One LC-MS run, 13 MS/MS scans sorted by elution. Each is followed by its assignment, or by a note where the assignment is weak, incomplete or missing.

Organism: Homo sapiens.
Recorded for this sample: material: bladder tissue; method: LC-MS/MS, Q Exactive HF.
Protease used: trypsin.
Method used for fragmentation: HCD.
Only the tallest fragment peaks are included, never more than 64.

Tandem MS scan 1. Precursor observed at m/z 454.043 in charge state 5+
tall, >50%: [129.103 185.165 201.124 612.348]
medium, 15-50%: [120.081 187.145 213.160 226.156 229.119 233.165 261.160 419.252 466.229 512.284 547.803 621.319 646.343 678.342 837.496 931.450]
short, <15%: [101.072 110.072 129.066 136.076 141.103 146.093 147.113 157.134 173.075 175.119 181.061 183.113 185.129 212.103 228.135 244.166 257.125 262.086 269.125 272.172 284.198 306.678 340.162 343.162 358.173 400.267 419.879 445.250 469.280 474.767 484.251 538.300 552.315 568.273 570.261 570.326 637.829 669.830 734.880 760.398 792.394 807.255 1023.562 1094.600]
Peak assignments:
imm Q: 101.072
AG internal: 129.066
y1-H2O: 129.103
y1: 147.113
LA-CO internal: 157.134
LA internal: 185.129
a2: 185.165
LD-CO internal: 201.124
b2: 213.160
y2-H2O: 226.156
IN internal: 228.135
LD internal: 229.119
y2: 244.166
AGQ internal: 257.125
NM[Oxidation] internal: 262.086
b3: 284.198
y5^2: 306.678
DIN internal: 343.162
AGQT internal: 358.173
y3: 400.267
y7^2: 419.252
b5: 469.280
y8-H2O^2: 474.767
y9^2: 512.284
y10^2: 547.803
b6-H2O: 552.315
b6: 570.326
y5: 612.348
y11^2: 621.319
y12-CH4SO^2: 646.343
y12-NH3^2: 669.830
y12^2: 678.342
y13^2: 734.880
y14-CH4SO^2: 760.398
y14^2: 792.394
y7: 837.496
y9: 1023.562
y10: 1094.600
Peptide: VLAGQTLDINM[Oxidation]AGEPKPDRPK (prob. 99%)
Modifications: oxidation on M11
Explained intensity: 74%
Backbone bonds with an ion: 15 of 20
Taxon: Homo sapiens

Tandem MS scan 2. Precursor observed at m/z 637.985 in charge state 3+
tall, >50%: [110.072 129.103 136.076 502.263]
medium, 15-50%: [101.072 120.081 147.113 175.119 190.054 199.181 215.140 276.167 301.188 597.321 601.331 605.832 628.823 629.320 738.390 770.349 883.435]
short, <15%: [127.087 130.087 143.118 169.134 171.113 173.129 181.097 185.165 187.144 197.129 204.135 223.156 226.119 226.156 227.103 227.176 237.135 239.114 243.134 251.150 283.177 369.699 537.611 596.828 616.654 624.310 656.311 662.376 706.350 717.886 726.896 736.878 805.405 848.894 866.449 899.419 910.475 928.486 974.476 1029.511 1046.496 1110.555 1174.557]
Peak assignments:
imm Q: 101.072
imm H: 110.072
imm Y: 136.076
VP-CO internal: 169.134
y1: 175.119
b1: 190.054
VP internal: 197.129
LH-CO internal: 223.156
PE internal: 227.103
HV internal: 237.135
HT internal: 239.114
LH internal: 251.150
y2: 276.167
y6^2: 369.699
y4: 502.263
y5: 601.331
precursor-CH4SO^3: 616.654
b10^2: 656.311
b6-CH4SO: 706.350
y12^2: 736.878
y6: 738.390
b6: 770.349
y13^2: 805.405
y7: 866.449
b7: 883.435
y8: 1029.511
b8: 1046.496
b9-CH4SO: 1110.555
b9: 1174.557
Peptide: [Acetyl]-M[Oxidation]LHTTQLYQHVPETR (prob. 99%)
Modifications: acetylation on the N-terminus and oxidation on M1
Explained intensity: 58%
Backbone bonds with an ion: 11 of 14
Taxon: Homo sapiens

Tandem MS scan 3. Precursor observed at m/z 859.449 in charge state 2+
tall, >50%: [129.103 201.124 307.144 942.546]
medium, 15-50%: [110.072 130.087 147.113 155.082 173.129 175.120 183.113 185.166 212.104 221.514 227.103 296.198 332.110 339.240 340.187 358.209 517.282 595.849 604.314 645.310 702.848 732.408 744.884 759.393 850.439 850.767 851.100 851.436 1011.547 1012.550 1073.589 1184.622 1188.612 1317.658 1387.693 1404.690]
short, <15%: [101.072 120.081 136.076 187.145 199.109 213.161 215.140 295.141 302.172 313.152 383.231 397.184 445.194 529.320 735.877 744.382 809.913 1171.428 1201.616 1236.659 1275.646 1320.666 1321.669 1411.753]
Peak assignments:
y1-H2O: 129.103
y1-NH3: 130.087
y1: 147.113
a2: 173.129
b2-H2O: 183.113
TI-CO internal: 187.145
b2: 201.124
TI internal: 215.140
b3-H2O: 296.198
TIS internal: 302.172
y2: 307.144
SED internal: 332.110
PLK internal: 339.240
b4-H2O: 383.231
ISED internal: 445.194
y4: 517.282
y5: 604.314
b6: 645.310
y12^2: 702.848
y6: 732.408
y13^2: 759.393
y14^2: 809.913
precursor-H2O^2: 850.439
y8: 942.546
y9: 1073.589
y10: 1188.612
b11: 1201.616
y11: 1317.658
y12: 1404.690
b13: 1411.753
Peptide: VTISEDMPLKSPIC[Carbamidomethyl]K (prob. 99%)
Modifications: carbamidomethylation on C14
Explained intensity: 60%
Backbone bonds with an ion: 12 of 14
Taxon: Homo sapiens

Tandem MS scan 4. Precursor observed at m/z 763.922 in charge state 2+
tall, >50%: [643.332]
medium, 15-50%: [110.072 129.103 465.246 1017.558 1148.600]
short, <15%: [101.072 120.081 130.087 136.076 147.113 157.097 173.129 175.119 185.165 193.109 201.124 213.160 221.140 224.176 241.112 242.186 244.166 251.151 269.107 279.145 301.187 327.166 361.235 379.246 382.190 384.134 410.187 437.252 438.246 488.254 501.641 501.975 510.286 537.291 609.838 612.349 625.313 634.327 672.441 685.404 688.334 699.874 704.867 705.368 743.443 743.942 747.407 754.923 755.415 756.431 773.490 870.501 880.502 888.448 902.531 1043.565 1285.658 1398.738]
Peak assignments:
imm H: 110.072
y1: 175.119
b2-H2O: 224.176
HM-CO internal: 241.112
b2: 242.186
IH internal: 251.151
HM internal: 269.107
b3-H2O: 361.235
b3: 379.246
IHM internal: 382.190
HMD internal: 384.134
b4: 510.286
b5: 625.313
y11-H2O^2: 634.327
y11^2: 643.332
y6: 672.441
y12^2: 699.874
precursor-H2O^2: 754.923
precursor-NH3^2: 755.415
y7: 773.490
y8: 902.531
y9: 1017.558
y10: 1148.600
y11: 1285.658
y12: 1398.738
Peptide: KIHMDETGLTILR (prob. 99%)
Modifications: none
Explained intensity: 63%
Backbone bonds with an ion: 8 of 12
Taxon: Homo sapiens

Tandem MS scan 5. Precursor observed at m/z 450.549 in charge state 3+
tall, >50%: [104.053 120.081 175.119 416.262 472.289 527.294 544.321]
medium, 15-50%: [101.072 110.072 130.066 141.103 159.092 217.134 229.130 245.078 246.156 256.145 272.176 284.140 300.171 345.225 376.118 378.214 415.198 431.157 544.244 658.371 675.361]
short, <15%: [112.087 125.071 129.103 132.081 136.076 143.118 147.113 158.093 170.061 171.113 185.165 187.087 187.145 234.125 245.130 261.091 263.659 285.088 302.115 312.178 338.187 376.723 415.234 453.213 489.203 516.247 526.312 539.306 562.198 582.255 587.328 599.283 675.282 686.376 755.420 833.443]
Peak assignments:
imm Q: 101.072
imm M: 104.053
imm R-NH3: 112.087
AV-CO internal: 143.118
y1-NH3: 158.093
imm W: 159.092
AV internal: 171.113
y1: 175.119
y2-NH3: 229.130
DE internal: 245.078
y2: 246.156
EM internal: 261.091
a2: 272.176
b2: 300.171
WD internal: 302.115
y6^2: 338.187
y3: 345.225
DEM internal: 376.118
b3: 415.198
y4: 416.262
WDE internal: 431.157
a4: 516.247
y5-NH3: 527.294
b4: 544.244
y5: 544.321
WDEM internal: 562.198
b5: 675.282
y6: 675.361
Peptide: LWDEMMQAVAR (prob. 99%)
Modifications: none
Explained intensity: 57%
Backbone bonds with an ion: 9 of 10
Taxon: Homo sapiens

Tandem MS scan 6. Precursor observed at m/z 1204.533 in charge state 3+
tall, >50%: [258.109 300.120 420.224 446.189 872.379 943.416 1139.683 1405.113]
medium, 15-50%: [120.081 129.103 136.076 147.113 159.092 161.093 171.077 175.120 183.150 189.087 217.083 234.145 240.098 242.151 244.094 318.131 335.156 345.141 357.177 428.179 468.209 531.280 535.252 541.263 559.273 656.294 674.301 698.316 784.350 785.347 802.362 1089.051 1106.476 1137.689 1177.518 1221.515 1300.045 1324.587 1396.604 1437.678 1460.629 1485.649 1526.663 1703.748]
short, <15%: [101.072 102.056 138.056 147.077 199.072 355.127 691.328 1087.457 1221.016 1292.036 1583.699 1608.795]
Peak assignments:
imm Q: 101.072
imm E: 102.056
imm F: 120.081
y1-H2O: 129.103
imm Y: 136.076
y1: 147.113
imm W: 159.092
a2: 161.093
b2-H2O: 171.077
b2: 189.087
SE-H2O internal: 199.072
SE internal: 217.083
y2: 234.145
EQ-H2O internal: 240.098
QL internal: 242.151
DQ internal: 244.094
EQ internal: 258.109
b3-H2O: 300.120
b3: 318.131
SEQ internal: 345.141
QLD internal: 357.177
y3: 420.224
b4-H2O: 428.179
b4: 446.189
a5: 531.280
y4: 535.252
b5-H2O: 541.263
b5: 559.273
b6-H2O: 656.294
b6: 674.301
y5: 698.316
b7-H2O: 784.350
y6: 785.347
b7: 802.362
y7: 872.379
y8: 943.416
b19^2: 1087.457
y9: 1106.476
y10: 1177.518
y20^2: 1221.016
y20^2 13C: 1221.515
y22^2: 1300.045
y11: 1324.587
y24-NH3^2: 1396.604
y24^2: 1405.113
y12: 1437.678
y25-NH3^2: 1460.629
y26^2: 1526.663
Peptide: TSEQLDQPISAC[Carbamidomethyl]C[Carbamidomethyl]FNHNGNIFAYASSYDWSK picked at isotope +1 (prob. 90%)
Modifications: carbamidomethylation on C12 and carbamidomethylation on C13
Explained intensity: 80%
Backbone bonds with an ion: 20 of 30
Taxon: Homo sapiens

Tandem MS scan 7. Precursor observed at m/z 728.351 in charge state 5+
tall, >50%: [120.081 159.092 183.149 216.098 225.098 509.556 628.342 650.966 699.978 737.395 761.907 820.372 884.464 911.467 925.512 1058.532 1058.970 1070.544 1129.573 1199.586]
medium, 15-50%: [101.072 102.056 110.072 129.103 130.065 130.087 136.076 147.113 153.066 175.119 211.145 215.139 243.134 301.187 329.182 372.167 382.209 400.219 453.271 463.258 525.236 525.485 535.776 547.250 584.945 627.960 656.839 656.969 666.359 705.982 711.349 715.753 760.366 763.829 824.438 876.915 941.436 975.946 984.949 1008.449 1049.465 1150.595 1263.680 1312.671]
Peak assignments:
imm Q: 101.072
imm E: 102.056
imm H: 110.072
imm F: 120.081
y1-H2O: 129.103
y1-NH3: 130.087
imm Y: 136.076
y1: 147.113
imm W: 159.092
PL-CO internal: 183.149
PL internal: 211.145
EL-CO internal: 215.139
b2: 225.098
EL internal: 243.134
b3: 372.167
PLLE internal: 453.271
b13^3: 509.556
y8^2: 535.776
b14^3: 547.250
b15^3: 584.945
b16^3: 627.960
y10^2: 656.839
b17^3: 656.969
y5: 666.359
b18^3: 705.982
y6: 737.395
y12^2: 761.907
b13^2: 763.829
b14^2: 820.372
b15^2: 876.915
y7: 884.464
b16^2: 941.436
b17-H2O^2: 975.946
b17^2: 984.949
b18-H2O^2: 1049.465
y8: 1070.544
y9: 1199.586
y10: 1312.671
Peptide: SHFTDKETGQEHELIESM[Oxidation]PLLEWFANNYKK (prob. 99%)
Modifications: oxidation on M18
Explained intensity: 61%
Backbone bonds with an ion: 15 of 29
Taxon: Homo sapiens

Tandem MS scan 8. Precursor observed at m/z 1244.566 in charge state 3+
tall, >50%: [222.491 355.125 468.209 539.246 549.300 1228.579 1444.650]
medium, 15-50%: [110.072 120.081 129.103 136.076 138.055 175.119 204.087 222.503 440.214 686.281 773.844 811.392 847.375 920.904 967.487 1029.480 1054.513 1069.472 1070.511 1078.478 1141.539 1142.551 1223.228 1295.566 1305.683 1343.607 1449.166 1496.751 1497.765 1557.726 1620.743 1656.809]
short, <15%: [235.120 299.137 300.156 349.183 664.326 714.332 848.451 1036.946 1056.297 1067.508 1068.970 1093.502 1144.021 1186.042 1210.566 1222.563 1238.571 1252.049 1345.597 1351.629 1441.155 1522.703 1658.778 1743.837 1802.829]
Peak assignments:
imm H: 110.072
imm F: 120.081
y1: 175.119
PH internal: 235.120
y3: 349.183
b3-H2O: 355.125
b4-H2O: 468.209
b5-H2O: 539.246
y5: 549.300
y6: 664.326
PHEVNH internal: 714.332
y7: 811.392
y9: 967.487
y10: 1054.513
b9: 1069.472
y11: 1141.539
b21-H2O^2: 1186.042
y12-H2O: 1210.566
y12: 1228.579
precursor-H2O^3: 1238.571
y13: 1343.607
y14: 1444.650
y27^2: 1449.166
y28^2: 1522.703
y15: 1557.726
y16: 1658.778
y18: 1802.829
Peptide: QN[Deamidated]EIAMFPHEVNHFFSGSTITDSSSGVFDSISSR (prob. 55%); Q[Deamidated]NEIAMFPHEVNHFFSGSTITDSSSGVFDSISSR (prob. 40%)
The doubt is over which residue is modified.
Taxon: Homo sapiens

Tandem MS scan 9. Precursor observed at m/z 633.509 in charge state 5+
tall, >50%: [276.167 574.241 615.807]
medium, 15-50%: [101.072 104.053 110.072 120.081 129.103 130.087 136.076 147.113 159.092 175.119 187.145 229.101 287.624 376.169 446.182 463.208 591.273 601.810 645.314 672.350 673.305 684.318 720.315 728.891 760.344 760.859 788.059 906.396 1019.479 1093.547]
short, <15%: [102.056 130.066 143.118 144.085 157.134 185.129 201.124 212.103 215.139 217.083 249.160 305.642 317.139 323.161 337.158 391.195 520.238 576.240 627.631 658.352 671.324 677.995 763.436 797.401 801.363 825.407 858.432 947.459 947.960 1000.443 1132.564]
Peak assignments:
imm Q: 101.072
imm E: 102.056
imm H: 110.072
imm F: 120.081
imm Y: 136.076
imm W: 159.092
y1: 175.119
DT internal: 217.083
y2: 276.167
b4^2: 287.624
b2: 317.139
b5^2: 337.158
y3: 391.195
b3: 446.182
y4: 520.238
b4: 574.241
y5: 591.273
a5: 645.314
b5: 673.305
y11-NH3^2: 684.318
y6: 720.315
y19^3: 788.059
b6: 801.363
y7: 906.396
b15^2: 947.459
b15^2 13C: 947.960
y8: 1019.479
y9: 1132.564
Peptide: RC[Carbamidomethyl]EQVQPGYFRPFLDHLIWEAEDTR picked at isotope +1 (prob. 90%)
Modifications: carbamidomethylation on C2
Explained intensity: 55%
Backbone bonds with an ion: 15 of 24
Taxon: Homo sapiens

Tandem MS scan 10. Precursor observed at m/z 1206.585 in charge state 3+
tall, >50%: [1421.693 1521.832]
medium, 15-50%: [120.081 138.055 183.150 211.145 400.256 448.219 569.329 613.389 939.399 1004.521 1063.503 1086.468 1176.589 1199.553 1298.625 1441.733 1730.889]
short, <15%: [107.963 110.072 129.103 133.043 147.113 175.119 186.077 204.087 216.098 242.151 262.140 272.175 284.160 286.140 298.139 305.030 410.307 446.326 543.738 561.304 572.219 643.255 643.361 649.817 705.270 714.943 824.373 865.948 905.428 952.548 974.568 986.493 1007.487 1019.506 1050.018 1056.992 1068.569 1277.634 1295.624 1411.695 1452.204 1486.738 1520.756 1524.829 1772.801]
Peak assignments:
imm H: 110.072
imm F: 120.081
y1-H2O: 129.103
imm C(cam): 133.043
y1: 147.113
PL-CO internal: 183.150
PL internal: 211.145
y3-NH3^2: 216.098
QI internal: 242.151
y2: 262.140
y3: 448.219
b10^2: 543.738
y4: 561.304
b12^2: 649.817
b8: 824.373
y16^2: 865.948
b9: 939.399
y9: 1063.503
b10: 1086.468
y10: 1176.589
b11: 1199.553
y11: 1277.634
b12: 1298.625
y13: 1421.693
y14: 1520.756
y16: 1730.889
b17: 1772.801
Peptide: ALEHC[Carbamidomethyl]GGVDFLVC[Carbamidomethyl]SAGVNPLVGSTLGTSEQIWDK picked at isotope +1 (prob. 85%)
Modifications: carbamidomethylation on C5 and carbamidomethylation on C13
Explained intensity: 51%
Backbone bonds with an ion: 16 of 33
Taxon: Homo sapiens

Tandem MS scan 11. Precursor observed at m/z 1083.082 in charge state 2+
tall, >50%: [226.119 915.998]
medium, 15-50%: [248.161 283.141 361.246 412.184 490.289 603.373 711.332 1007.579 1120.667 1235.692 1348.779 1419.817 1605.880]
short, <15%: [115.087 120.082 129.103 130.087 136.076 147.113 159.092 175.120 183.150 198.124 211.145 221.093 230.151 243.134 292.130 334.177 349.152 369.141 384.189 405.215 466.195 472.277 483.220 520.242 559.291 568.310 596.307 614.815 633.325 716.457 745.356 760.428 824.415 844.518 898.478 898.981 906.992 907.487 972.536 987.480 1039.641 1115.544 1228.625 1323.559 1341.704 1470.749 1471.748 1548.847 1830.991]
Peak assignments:
y1-H2O: 129.103
y1-NH3: 130.087
imm Y: 136.076
y1: 147.113
IP-CO internal: 183.150
PQ-CO internal: 198.124
IP internal: 211.145
b2: 221.093
PQ internal: 226.119
y2-H2O: 230.151
IE internal: 243.134
y2: 248.161
PQG internal: 283.141
YQ internal: 292.130
b3: 334.177
y3: 361.246
IYQ internal: 405.215
PQGE internal: 412.184
y4-H2O: 472.277
PQGEA internal: 483.220
y4: 490.289
DIYQ internal: 520.242
b5: 559.291
PQGEAL internal: 596.307
y5: 603.373
y6: 716.457
b7: 745.356
y7: 844.518
y16-H2O^2: 906.992
y16-NH3^2: 907.487
y16^2: 915.998
y17^2: 972.536
y8: 1007.579
y9: 1120.667
y10: 1235.692
y11: 1348.779
y12: 1419.817
y13: 1548.847
y14: 1605.880
y16: 1830.991
Peptide: YGIPQGEALDIYQIIELTK picked at isotope +1 (prob. 90%)
Modifications: none
Explained intensity: 79%
Backbone bonds with an ion: 16 of 18
Taxon: Homo sapiens

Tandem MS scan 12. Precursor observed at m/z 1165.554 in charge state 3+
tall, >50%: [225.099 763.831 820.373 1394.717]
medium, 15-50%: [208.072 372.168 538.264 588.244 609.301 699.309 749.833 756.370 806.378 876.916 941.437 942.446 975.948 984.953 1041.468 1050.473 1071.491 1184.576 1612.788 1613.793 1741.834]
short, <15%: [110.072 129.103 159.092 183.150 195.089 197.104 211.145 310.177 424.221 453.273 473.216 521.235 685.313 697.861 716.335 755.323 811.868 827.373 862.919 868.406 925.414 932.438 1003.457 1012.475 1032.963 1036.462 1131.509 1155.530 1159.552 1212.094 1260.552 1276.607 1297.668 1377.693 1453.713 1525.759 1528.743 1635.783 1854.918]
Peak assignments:
imm H: 110.072
y1-H2O: 129.103
imm W: 159.092
PL-CO internal: 183.150
a2: 197.104
PL internal: 211.145
b2: 225.099
y2: 310.177
b3: 372.168
y3: 424.221
PLLE internal: 453.273
b4: 473.216
y4-NH3: 521.235
y4: 538.264
b5: 588.244
y5: 609.301
y11^2: 697.861
b12^2: 699.309
b6: 716.335
b13-NH3^2: 755.323
y6: 756.370
b13^2: 763.831
b14-NH3^2: 811.868
b14^2: 820.373
b7-H2O: 827.373
b15-NH3^2: 868.406
b15^2: 876.916
y7-NH3: 925.414
b16-H2O^2: 932.438
b16^2: 941.437
y7: 942.446
b17-H2O^2: 975.948
b17^2: 984.953
b9: 1003.457
b18-H2O^2: 1041.468
b18^2: 1050.473
y8: 1071.491
b10: 1131.509
precursor-NH3^3: 1159.552
y9: 1184.576
b21^2: 1212.094
b11: 1260.552
b22^2: 1276.607
y10: 1297.668
y11-NH3: 1377.693
y11: 1394.717
y24^2: 1453.713
y12: 1525.759
y13: 1612.788
y13 13C: 1613.793
y14: 1741.834
y15: 1854.918
Peptide: SHFTDKETGQEHELIESMPLLEWFANNYK picked at isotope +1 (prob. 90%)
Modifications: none
Explained intensity: 90%
Backbone bonds with an ion: 24 of 28
Taxon: Homo sapiens

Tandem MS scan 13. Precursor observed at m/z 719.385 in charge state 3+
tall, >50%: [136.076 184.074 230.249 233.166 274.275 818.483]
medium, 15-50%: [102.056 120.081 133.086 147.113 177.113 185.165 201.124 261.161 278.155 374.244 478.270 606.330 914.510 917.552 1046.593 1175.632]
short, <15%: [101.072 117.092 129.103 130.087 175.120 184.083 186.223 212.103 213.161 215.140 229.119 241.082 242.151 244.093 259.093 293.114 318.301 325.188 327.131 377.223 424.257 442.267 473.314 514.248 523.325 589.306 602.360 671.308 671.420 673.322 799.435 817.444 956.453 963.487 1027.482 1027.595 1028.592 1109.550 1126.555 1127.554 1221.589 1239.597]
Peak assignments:
imm Q: 101.072
imm E: 102.056
imm F: 120.081
y1-H2O: 129.103
y1-NH3: 130.087
imm Y: 136.076
y1: 147.113
LV-CO internal: 185.165
TV internal: 201.124
LV internal: 213.161
VE internal: 229.119
a2: 233.166
EE-H2O internal: 241.082
LQ internal: 242.151
EN internal: 244.093
EE internal: 259.093
b2: 261.161
y2: 278.155
YE internal: 293.114
b3: 374.244
y3: 377.223
VLQT internal: 442.267
b4: 473.314
y4: 478.270
y5-NH3: 589.306
b5: 602.360
y5: 606.330
b7-H2O: 799.435
b7: 817.444
y7: 818.483
y8: 917.552
b8-NH3: 963.487
y9-H2O: 1028.592
y9: 1046.593
b9: 1109.550
y10: 1175.632
Peptide: FILVENTYEEVVLQTVMK picked at isotope +1 (prob. 90%)
Modifications: none
Explained intensity: 58%
Backbone bonds with an ion: 14 of 17
Taxon: Homo sapiens